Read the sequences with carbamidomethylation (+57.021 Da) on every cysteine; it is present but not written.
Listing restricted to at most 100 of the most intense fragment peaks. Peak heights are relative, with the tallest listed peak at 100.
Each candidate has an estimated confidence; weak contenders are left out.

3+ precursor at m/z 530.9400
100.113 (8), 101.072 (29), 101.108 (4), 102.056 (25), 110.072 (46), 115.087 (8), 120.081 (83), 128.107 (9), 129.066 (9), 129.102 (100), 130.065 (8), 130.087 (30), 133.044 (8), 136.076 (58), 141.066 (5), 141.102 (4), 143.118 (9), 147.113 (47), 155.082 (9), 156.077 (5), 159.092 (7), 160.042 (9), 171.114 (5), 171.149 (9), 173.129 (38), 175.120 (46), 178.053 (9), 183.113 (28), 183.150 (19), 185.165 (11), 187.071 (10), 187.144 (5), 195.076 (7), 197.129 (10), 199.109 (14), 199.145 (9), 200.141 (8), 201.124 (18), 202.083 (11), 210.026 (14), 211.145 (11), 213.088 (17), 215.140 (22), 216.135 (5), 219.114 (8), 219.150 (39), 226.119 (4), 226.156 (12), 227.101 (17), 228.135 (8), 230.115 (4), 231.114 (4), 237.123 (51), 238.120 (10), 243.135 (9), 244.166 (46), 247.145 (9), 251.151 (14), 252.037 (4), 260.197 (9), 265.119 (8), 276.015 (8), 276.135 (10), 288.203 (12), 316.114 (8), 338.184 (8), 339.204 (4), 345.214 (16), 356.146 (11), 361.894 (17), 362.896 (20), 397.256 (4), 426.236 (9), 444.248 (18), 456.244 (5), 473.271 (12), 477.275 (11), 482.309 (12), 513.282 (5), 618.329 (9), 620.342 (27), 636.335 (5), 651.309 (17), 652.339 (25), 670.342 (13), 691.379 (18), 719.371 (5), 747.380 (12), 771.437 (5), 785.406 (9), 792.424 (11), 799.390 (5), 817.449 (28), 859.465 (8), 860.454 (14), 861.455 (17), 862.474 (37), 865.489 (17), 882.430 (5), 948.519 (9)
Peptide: KLN[Deamidated]SPEETAFQTPK
Reliability: very strong, 99%
PTMs: deamidation on N3
Molecular formula: C70H111N17O25
Calculated monoisotopic mass: 1589.7937 Da
Mass error: +2.8 ppm
Bond coverage: 9 of 13
Species: Homo sapiens
Observed mass: 1589.798 Da
Peaks accounted for:
ion	m/z
Q immonium	101.072
a1	101.108
E immonium	102.056
F immonium	120.081
y1-H2O	129.102
y1-NH3	130.087
y1	147.113
y2-H2O	226.156
y4-H2O++	228.135
y2	244.166
b3-H2O	339.204
y3	345.214
int(PEE)	356.146
b4-H2O	426.236
b4	444.248
y4-NH3	456.244
y4	473.271
y5	620.342
b6	670.342
y6	691.379
y7	792.424
b7	799.390
b8-H2O	882.430

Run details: Species: Homo sapiens. Experimental condition: material: ejaculated spermatozoa. Digestion of the proteins employed trypsin. The fragmentation method was HCD.